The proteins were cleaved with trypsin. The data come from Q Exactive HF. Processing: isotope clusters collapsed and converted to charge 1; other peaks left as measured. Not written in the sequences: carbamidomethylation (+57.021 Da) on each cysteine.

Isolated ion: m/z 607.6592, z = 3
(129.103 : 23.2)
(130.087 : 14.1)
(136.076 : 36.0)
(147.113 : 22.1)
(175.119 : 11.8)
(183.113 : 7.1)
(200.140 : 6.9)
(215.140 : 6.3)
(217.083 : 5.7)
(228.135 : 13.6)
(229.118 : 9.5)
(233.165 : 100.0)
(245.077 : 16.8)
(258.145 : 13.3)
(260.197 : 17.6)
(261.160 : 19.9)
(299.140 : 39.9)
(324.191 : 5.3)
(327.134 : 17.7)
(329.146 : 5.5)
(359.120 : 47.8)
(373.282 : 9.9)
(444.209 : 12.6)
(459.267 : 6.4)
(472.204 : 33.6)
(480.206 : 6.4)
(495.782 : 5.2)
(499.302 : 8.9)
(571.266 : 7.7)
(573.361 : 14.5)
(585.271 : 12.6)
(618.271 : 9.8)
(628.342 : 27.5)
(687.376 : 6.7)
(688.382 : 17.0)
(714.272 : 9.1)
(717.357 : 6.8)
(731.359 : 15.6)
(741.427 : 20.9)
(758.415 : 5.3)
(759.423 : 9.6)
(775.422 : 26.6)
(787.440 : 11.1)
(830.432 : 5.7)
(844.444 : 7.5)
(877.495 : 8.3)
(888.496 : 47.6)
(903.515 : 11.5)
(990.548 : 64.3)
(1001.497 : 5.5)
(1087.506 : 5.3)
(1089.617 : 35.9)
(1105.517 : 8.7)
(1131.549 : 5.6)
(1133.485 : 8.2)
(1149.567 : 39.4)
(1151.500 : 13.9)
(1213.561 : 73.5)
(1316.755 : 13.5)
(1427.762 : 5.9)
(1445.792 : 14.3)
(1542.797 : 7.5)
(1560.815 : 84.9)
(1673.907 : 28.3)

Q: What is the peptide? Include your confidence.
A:
1) FLDENLVSKSDAELLK [99%]

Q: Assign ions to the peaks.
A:
a(2): 233.165
y(14): 1560.815
y(9): 990.548
int. DEN: 359.120
y(10): 1089.617
int. LDEN: 472.204
y(15): 1673.907
y(7): 775.422
y(1)-H2O: 129.103
y(1): 147.113
b(2): 261.160
y(2): 260.197
y(6): 688.382
int. DE: 245.077
y(5): 573.361
y(13): 1445.792
y(1)-NH3: 130.087
int. NL: 228.135
y(12): 1316.755
y(8): 903.515
y(3): 373.282
int. LD: 229.118
y(14)-H2O: 1542.797
int. NL-CO: 200.140
y(13)-H2O: 1427.762
int. DE-CO: 217.083
y(9)^2: 495.782

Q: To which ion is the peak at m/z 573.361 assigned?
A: The ion observed at m/z 573.361 is y(5). It represents the last 5 residues (AELLK), charge 1+.

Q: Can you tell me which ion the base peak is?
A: Peak m/z 233.165 -> a(2): the first 2 residues (FL), charge 1+, minus CO.

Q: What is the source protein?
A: Biotin carboxylase (SMACR_09567, A0A8S8ZG96), residues 880 to 895.